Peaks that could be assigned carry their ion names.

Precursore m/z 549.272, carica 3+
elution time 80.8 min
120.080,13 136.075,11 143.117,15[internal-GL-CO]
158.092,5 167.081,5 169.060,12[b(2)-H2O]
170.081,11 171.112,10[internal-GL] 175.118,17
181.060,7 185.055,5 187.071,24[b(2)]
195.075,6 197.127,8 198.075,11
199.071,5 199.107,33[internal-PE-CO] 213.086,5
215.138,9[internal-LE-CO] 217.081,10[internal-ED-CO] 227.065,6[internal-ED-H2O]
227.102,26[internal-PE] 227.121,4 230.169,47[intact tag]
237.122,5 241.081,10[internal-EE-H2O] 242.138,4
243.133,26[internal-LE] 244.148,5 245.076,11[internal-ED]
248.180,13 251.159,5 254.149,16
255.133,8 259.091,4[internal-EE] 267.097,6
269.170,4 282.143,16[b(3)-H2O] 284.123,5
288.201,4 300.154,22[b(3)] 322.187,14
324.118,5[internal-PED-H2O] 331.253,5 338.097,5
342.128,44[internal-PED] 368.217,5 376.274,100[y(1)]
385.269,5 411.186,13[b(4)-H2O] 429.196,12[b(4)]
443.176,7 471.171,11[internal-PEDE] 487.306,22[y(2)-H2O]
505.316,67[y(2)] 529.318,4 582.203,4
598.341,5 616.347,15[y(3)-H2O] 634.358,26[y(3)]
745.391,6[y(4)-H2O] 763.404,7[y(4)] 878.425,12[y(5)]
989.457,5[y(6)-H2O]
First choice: EGLELPEDEEEK(+229.16) [99%]
Modified residues: a TMT 6/10/11-plex tag on K12; Share of listed intensity explained: 72%; Bond coverage: 8 of 11; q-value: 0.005; Observed mass: 1644.794 Da

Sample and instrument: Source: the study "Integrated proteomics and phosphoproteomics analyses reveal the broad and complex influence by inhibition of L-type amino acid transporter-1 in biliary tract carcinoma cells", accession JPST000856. Species sampled: Homo sapiens. The proteins were cleaved with trypsin. Measured on Q Exactive.